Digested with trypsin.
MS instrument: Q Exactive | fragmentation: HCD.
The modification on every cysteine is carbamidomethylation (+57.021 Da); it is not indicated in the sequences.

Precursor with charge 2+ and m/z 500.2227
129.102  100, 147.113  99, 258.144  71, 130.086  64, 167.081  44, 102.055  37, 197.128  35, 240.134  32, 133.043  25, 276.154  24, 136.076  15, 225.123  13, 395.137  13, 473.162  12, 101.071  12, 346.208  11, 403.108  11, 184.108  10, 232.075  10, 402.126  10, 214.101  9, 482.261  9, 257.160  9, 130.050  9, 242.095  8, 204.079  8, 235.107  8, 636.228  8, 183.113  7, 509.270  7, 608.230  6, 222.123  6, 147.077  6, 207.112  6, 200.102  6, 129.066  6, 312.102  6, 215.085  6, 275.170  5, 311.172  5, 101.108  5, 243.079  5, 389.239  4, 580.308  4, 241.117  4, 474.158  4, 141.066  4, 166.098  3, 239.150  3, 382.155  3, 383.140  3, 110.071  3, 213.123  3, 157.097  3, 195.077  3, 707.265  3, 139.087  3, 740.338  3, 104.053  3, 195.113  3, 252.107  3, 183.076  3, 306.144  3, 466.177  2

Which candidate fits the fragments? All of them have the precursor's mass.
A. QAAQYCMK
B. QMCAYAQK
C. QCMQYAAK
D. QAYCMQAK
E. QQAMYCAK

QMCAYAQK, option B. Count the b and y ions that match: 2 for A, 6 for B, 2 for C, 3 for D and 1 for E.

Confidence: high, 99%
Identified fragments: y1 147.113 | y2 275.170 | y3 346.208 | y4 509.270 | y5 580.308 | y6 740.338 | y1-H2O 129.102 | y1-NH3 130.086 | y2-H2O 257.160 | y2-NH3 258.144 | b2-H2O 242.095 | b2-NH3 243.079 | b3-H2O 402.126 | b3-NH3 403.108 | b4-H2O 473.162 | b5-H2O 636.228 | b6-H2O 707.265 | a1 101.071 | internal AQ 200.102 | internal CA-CO 204.079 | internal AY-CO 207.112 | internal CA 232.075 | internal AY 235.107 | internal AYA 306.144 | internal CAY 395.137 | internal CAYA 466.177 | immonium K 101.108 | immonium M 104.053 | immonium C(cam) 133.043 | immonium Y 136.076